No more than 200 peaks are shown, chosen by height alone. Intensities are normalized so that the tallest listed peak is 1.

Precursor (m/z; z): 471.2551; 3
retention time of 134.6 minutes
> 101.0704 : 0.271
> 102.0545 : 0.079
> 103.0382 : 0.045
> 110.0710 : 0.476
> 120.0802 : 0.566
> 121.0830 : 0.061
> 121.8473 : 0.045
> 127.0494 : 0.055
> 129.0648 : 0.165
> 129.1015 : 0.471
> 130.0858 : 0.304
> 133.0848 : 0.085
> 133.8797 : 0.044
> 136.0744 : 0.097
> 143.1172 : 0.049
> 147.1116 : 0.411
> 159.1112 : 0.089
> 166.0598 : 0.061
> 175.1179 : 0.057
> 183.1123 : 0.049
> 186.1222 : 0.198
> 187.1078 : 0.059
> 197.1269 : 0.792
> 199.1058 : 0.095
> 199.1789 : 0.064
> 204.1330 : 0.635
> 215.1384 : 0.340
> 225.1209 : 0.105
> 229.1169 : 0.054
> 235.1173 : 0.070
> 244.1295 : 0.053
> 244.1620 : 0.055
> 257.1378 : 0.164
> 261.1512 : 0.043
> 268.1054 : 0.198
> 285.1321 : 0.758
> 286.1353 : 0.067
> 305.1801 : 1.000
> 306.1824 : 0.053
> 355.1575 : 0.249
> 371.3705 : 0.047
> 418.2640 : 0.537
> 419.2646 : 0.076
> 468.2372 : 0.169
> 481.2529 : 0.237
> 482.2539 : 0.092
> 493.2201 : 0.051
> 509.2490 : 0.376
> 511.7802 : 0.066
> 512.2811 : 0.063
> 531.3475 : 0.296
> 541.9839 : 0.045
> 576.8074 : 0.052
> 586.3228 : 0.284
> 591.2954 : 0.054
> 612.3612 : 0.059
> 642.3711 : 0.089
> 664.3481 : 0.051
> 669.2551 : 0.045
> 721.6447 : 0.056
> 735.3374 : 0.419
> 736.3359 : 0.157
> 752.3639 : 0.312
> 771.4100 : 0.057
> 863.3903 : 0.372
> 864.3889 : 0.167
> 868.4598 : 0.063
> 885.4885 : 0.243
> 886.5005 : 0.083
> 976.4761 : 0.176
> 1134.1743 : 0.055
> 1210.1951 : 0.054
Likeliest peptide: Q[Deamidated]LFHPEQLITGK
How sure: leaning, 70%
Next best: Q[Deamidated]IFHPEQLITGK - doubtful, 25%
I/L variants: identical fragment masses.
Measured neutral mass: 1410.743 Da
Peak identities for the leading candidate: 101.0704 (Imm-Q), 102.0545 (a1), 110.0710 (Imm-H), 120.0802 (Imm-F), 121.0830 (Imm-F isotope), 129.1015 (y1-H2O), 130.0858 (y1-NH3), 147.1116 (y1), 186.1222 (y2-H2O), 187.1078 (y2-NH3), 204.1330 (y2), 215.1384 (a2), 225.1209 (b2-H2O), 235.1173 (int. HP), 257.1378 (int. FH-CO), 285.1321 (int. FH), 286.1353 (int. FH isotope), 305.1801 (y3), 306.1824 (y3 isotope), 355.1575 (int. PEQ), 418.2640 (y4), 419.2646 (y4 isotope), 509.2490 (b4-H2O), 511.7802 (y9 2+), 512.2811 (y9 2+ isotope), 531.3475 (y5), 576.8074 (y10-NH3 2+), 642.3711 (y6-NH3), 735.3374 (b6-H2O), 736.3359 (b6-H2O isotope), 863.3903 (b7-H2O), 864.3889 (b7-H2O isotope), 885.4885 (y8), 976.4761 (b8-H2O)

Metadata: Derived from Homo sapiens. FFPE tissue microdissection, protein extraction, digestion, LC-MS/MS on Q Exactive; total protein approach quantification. Sample details: material: colorectal tissue, microdissected cells (FFPE); clinical group: adenoma. Proteins were subjected to digestion with trypsin. Method used for fragmentation: HCD.